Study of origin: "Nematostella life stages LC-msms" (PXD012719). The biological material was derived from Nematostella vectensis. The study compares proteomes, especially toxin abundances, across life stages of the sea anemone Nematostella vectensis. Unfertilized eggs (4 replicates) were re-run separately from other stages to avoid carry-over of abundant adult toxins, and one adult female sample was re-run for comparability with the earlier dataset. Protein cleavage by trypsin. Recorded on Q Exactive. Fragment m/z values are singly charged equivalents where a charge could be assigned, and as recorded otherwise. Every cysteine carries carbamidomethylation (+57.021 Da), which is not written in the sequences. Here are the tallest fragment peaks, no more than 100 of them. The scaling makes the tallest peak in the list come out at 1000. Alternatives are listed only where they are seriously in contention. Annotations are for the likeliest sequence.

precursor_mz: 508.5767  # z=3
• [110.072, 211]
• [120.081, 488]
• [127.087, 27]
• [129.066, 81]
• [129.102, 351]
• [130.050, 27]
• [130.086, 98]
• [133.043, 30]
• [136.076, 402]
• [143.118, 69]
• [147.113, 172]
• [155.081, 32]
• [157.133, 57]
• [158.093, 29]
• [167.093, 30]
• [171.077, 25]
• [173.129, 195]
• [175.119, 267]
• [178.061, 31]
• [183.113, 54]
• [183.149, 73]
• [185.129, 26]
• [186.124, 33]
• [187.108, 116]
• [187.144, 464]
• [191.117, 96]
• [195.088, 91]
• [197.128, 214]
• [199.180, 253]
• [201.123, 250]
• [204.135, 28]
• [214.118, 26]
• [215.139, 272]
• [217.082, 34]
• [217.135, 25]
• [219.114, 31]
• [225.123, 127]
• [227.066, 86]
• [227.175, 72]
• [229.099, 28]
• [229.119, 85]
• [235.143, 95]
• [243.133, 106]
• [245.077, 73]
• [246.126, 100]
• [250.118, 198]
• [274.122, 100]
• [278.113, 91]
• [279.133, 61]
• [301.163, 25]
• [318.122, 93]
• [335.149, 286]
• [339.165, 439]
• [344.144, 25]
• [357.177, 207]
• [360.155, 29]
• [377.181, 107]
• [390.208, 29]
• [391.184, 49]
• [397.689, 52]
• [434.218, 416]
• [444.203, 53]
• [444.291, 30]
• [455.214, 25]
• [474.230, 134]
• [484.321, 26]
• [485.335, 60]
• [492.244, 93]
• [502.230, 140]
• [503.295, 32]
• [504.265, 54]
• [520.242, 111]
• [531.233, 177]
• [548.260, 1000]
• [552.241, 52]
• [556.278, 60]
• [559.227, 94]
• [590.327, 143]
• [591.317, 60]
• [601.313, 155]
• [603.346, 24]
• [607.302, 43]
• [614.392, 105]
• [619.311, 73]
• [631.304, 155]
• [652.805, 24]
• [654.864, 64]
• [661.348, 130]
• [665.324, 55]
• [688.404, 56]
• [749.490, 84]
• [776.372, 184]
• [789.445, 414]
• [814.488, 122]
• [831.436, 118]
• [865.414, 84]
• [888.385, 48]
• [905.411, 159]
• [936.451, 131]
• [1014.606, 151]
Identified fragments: 175.12 is y1+; 335.15 is y2+; 434.22 is y3+; 548.26 is y4+; 661.35 is y5+; 776.37 is y6+; 905.41 is y7+; 243.13 is b2+; 357.18 is b3+; 520.24 is b4+; 619.31 is b5+; 158.09 is y1-NH3+; 318.12 is y2-NH3+; 531.23 is y4-NH3+; 888.39 is y7-NH3+; 444.20 is y7-H2O++; 225.12 is b2-H2O+; 339.17 is b3-H2O+; 502.23 is b4-H2O+; 215.14 is a2+; 492.24 is a4+; 591.32 is a5+; 344.14 is VED internal; 377.18 is NYV internal; 133.04 is imm(C(cam)); 136.08 is imm(Y)
Top hit: EINYVEDINVCR
P(correct): 0.99
Chemical formula: C64H102N18O23S
Calculated monoisotopic mass: 1522.7086 Da
Mass error: -0.2 ppm
Explained intensity: 41%
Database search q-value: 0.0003
Source protein: Bifunctional lysine-specific demethylase and histidyl-hydroxylase (NEMVEDRAFT_v1g230798, A7SRW5)
Position in protein: 97-108
Protein's organism: Nematostella vectensis
Measured neutral mass: 1522.708 Da